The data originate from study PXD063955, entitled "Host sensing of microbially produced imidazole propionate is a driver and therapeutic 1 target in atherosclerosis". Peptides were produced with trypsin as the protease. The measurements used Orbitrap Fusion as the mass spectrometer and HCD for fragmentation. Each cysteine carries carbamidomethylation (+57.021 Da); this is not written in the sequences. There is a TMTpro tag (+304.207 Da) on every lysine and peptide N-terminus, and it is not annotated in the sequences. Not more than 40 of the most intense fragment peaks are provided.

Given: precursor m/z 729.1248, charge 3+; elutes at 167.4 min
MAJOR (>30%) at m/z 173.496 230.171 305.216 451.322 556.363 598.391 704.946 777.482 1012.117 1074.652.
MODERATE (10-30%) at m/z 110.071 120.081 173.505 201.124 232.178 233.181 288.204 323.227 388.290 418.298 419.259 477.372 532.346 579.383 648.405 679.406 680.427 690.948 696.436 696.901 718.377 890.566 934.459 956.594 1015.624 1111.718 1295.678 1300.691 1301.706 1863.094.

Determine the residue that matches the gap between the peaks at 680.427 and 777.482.
Gap: 97.055 | Match: proline (P) | Residue mass: 97.053

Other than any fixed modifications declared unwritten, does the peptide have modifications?
None to report.

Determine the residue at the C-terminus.
Lysine [K].

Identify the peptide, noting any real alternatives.
NLFKPSLPTQK
Match confidence: almost certain
Lower-ranked matches: none

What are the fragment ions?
{"120.08": "Imm-F", "201.12": "internal-SL", "305.22": "intact tag", "419.26": "b1", "451.32": "y1", "532.35": "b2", "556.36": "b4^2", "579.38": "y2", "648.41": "b6^2", "679.41": "b3", "680.43": "y3", "696.44": "b7-17^2", "704.95": "b7^2", "777.48": "y4", "890.57": "y5", "1074.65": "y7", "1111.72": "b4"}

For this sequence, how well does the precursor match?
Theoretical m/z 729.1223; mass error +3.4 ppm.

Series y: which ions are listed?
y1, y2, y3, y4, y5 and y7.

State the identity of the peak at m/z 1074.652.
That's y7 at m/z 1074.652, in other words the last 7 residues (PSLPTQK), charge 1+.